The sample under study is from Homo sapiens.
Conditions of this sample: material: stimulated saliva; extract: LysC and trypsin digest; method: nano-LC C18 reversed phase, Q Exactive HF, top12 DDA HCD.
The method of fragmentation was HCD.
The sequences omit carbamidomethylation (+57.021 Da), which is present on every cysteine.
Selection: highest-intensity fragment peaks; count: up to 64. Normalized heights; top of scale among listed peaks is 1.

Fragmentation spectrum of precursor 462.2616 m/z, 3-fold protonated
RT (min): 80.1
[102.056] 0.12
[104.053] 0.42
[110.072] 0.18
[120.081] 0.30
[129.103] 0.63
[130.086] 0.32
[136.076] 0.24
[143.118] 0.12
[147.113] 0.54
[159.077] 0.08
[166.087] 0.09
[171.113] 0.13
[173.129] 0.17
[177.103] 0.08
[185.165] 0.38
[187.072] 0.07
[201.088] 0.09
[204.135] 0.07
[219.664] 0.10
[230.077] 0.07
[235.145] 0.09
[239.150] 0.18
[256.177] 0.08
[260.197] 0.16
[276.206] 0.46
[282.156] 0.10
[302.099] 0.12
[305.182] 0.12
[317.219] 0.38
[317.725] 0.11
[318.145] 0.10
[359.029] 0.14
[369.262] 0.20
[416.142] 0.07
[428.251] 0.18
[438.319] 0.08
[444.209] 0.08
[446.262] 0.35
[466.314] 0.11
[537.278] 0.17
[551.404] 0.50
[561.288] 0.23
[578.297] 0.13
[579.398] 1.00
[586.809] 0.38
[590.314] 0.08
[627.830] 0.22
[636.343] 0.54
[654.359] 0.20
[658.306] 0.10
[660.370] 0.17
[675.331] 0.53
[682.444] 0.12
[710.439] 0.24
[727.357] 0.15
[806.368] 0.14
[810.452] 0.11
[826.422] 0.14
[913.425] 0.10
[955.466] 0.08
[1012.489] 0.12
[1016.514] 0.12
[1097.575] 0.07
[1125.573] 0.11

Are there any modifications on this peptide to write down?
Nope.

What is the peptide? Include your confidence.
  LVRPLMNDEGLK	almost certain

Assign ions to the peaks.
102.06: imm E, 104.05: imm M, 129.10: y1-H2O, 130.09: y1-NH3, 143.12: int(GL-CO), 147.11: y1, 159.08: int(EG-CO), 171.11: int(GL), 185.17: a2, 187.07: int(EG), 230.08: int(ND), 256.18: int(VR), 260.20: y2, 302.10: int(DEG), 317.22: y3, 369.26: b3, 416.14: int(NDEG), 428.25: y4-H2O, 438.32: a4, 446.26: y4, 466.31: b4, 551.40: a5, 561.29: y5, 578.30: y10-NH3^2, 579.40: b5, 586.81: y10^2, 627.83: y11-NH3^2, 636.34: y11^2, 658.31: y6-NH3, 675.33: y6, 682.44: a6, 710.44: b6, 806.37: y7, 1016.51: y9, 1097.58: a10, 1125.57: b10

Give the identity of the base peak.
The signal at m/z 579.398 corresponds to b5, namely the first 5 residues (LVRPL), charge 1+.

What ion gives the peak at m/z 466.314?
The peak at m/z 466.314 is assigned to b4, which represents the first 4 residues (LVRP), charge 1+.